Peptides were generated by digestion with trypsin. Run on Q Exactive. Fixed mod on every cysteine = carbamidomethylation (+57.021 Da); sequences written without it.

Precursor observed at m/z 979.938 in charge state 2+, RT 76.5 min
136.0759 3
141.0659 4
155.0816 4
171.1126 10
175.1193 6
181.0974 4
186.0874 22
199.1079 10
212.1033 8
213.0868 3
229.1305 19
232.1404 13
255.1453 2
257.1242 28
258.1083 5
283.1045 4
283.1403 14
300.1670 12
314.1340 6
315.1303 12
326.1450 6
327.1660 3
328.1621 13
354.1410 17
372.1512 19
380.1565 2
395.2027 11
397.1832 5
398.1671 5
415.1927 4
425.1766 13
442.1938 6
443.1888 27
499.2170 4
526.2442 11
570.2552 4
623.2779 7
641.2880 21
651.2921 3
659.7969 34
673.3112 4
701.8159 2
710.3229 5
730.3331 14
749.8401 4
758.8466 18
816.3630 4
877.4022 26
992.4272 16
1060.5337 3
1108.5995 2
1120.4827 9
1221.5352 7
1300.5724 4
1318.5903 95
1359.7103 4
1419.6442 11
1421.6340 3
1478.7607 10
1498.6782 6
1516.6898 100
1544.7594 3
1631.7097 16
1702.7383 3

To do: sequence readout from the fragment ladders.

Given a precursor m/z of 979.938 and a charge of 2+, the neutral mass equals 1957.861 Da.

y-ion ladder, read starting at the C-terminus, from H2O plus a proton (19.018):
y1 175.1193: +156.1015 = R
y2 232.1404: +57.0211 = G
y3 395.2027: +163.0623 = Y
y4 526.2442: +131.0415 = M
y5 673.3112: +147.0670 = F
y6 730.3331: +57.0219 = G
y7 877.4022: +147.0691 = F
y8 992.4272: +115.0250 = D
y9 1120.4827: +128.0555 = Q
y10 1221.5352: +101.0525 = T
y11 1318.5903: +97.0551 = P
y12 1419.6442: +101.0539 = T
y13 1516.6898: +97.0456 = P
y14 1631.7097: +115.0199 = D
y15 1702.7383: +71.0286 = A
Beyond the last y ion, up to the whole peptide (MH+): 256.13 = a mass that would fit Q + Q

b series, N-terminal end first, starting from the mass of a proton (1.007):
b(n) 186.0874: +185.0801 = tentatively A + N, or G + Q, order unknown
b(n) 257.1242: +71.0368 = A
b(n) 328.1621: +71.0379 = A
b(n) 443.1888: +115.0267 = D
b(n) 641.2880: +198.0992 = tentatively P + T, order unknown

These singly charged ions give only part of the sequence: [gap 185.0801]AADPTPTQDFGFMYGR.

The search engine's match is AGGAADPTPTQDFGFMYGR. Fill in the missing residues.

The gap of 185.0801 is AGG, calculated 185.080.
Total: 1957.863 Da calculated, 1957.861 Da from the precursor.

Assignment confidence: very high, 99%
Ions assigned: imm. Y (136.0759) | int(PT-CO) (171.1126) | y1 (175.1193) | int(PT-H2O) (181.0974) | b3 (186.0874) | int(PT) (199.1079) | int(DP) (213.0868) | a4 (229.1305) | y2 (232.1404) | b4 (257.1242) | int(AAD) (258.1083) | a5 (300.1670) | int(DPT) (314.1340) | int(GAAD) (315.1303) | int(PTQ) (327.1660) | b5 (328.1621) | y3 (395.2027) | a6 (415.1927) | b6-H2O (425.1766) | int(PTQD) (442.1938) | b6 (443.1888) | y4 (526.2442) | b8-H2O (623.2779) | b8 (641.2880) | y11-NH3^2 (651.2921) | y11^2 (659.7969) | y5 (673.3112) | y12-NH3^2 (701.8159) | y12^2 (710.3229) | y6 (730.3331) | y13-H2O^2 (749.8401) | y13^2 (758.8466) | y14^2 (816.3630) | y7 (877.4022) | y8 (992.4272) | y9 (1120.4827) | y10 (1221.5352) | y11-H2O (1300.5724) | y11 (1318.5903) | y12 (1419.6442) | y13-H2O (1498.6782) | y13 (1516.6898) | y14 (1631.7097) | y15 (1702.7383)